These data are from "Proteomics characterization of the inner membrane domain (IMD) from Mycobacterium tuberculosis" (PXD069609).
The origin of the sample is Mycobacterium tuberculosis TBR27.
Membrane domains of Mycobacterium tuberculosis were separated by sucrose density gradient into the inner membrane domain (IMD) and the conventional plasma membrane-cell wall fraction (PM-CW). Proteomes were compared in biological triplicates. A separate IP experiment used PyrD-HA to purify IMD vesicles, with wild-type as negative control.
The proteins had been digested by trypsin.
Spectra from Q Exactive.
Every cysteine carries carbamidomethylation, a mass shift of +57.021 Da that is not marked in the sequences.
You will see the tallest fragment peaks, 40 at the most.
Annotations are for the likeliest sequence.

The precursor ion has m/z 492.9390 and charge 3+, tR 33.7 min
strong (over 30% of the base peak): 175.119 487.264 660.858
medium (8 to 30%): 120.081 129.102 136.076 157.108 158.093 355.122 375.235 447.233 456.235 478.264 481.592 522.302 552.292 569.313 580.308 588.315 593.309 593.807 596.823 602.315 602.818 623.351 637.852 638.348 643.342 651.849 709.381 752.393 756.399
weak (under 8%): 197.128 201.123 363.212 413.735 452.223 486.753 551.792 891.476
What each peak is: {"y1 +R": 175.119, "y3 +TV": 375.235, "y4 +F": 522.302, "y5 +T": 623.351, "y6 +E": 752.393, "y11^2+": 596.823, "y12^2+ +Q": 660.858, "b5": 456.235, "b6 +I": 569.313, "b7^2+ +R": 363.212, "b10^2+ +ETF": 551.792, "b11^2+ +T": 602.315, "b12^2+ +V": 651.849, "y1-H2O": 157.108, "y1-NH3": 158.093, "y7-NH3": 891.476, "y11-NH3^2+": 588.315, "b6-NH3": 552.292, "b11-H2O^2+": 593.309, "b11-NH3^2+": 593.807, "b12-NH3^2+": 643.342, "precursor-NH3^3+": 487.264, "TV internal": 201.123, "immonium F": 120.081, "b11^2+ M+1": 602.818}
Leading candidate: RQGGGIRETFTVR (prob. 99%)
Mass error: -0.4 ppm; Share of listed intensity explained: 73%; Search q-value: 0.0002; Protein's organism: Mycobacterium tuberculosis; Observed mass: 1475.795 Da; Order not fixed by the main ion series: none